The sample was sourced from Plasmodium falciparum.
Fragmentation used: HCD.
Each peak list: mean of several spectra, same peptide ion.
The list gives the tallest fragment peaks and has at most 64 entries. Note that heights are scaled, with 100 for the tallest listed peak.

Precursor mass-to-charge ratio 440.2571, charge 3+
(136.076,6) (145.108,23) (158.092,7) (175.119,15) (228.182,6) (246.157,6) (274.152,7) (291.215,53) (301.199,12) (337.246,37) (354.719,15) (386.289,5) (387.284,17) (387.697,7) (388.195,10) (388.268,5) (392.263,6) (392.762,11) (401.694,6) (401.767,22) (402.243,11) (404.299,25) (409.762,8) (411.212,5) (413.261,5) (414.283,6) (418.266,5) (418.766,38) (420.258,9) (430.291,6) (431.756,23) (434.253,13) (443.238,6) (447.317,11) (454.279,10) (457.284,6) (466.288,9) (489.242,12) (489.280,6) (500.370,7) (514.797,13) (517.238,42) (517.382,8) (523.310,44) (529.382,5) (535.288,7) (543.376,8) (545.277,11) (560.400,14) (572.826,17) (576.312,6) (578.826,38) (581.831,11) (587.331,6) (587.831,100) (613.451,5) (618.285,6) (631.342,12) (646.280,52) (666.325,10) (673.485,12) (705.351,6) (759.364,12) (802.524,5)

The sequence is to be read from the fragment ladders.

Precursor (3+) at m/z 440.2571: neutral mass 1317.749 Da.

y series, read from the C-terminus, beginning at water plus a proton (19.018):
y1 175.119: +156.101 = R
y2 447.317: +272.198 = K(+144.10)
y3 560.400: +113.083 = L/I
y4 673.485: +113.085 = L/I
y5 802.524: +129.039 = E
Delta (MH+ - last y): 516.23 = an unread stretch

From a start of one proton (1.007), the b ions read from the N-terminal end:
b1 274.152: +273.145 = E with the terminal +144.10
b2 388.195: +114.043 = N
b3 517.238: +129.043 = E
b4 646.280: +129.042 = E
b5 759.364: +113.084 = L/I
Taking water and the last b ion from MH+ leaves 541.38 = an unread stretch

matched_peptide = [iTRAQ4plex]-ENEELIK[iTRAQ4plex]R; calculated_mass = 1317.750 Da. Telling L from I takes more than these masses.

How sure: confident, 99%
Interpreted peaks:
175.119,y1
447.317,y2
560.400,y3
673.485,y4
337.246,y4^2
802.524,y5
401.767,y5^2
466.288,y6^2
523.310,y7^2
274.152,b1
388.195,b2
517.238,b3
646.280,b4
759.364,b5
572.826,b7^2
158.092,y1-NH3
430.291,y2-NH3
543.376,y3-NH3
392.762,y5-H2O^2
457.284,y6-H2O^2
514.797,y7-NH3^2
246.157,a1
489.242,a3
618.285,a4
434.253,precursor-H2O^3
386.289,int IK[iTRAQ4plex]
145.108,tag ion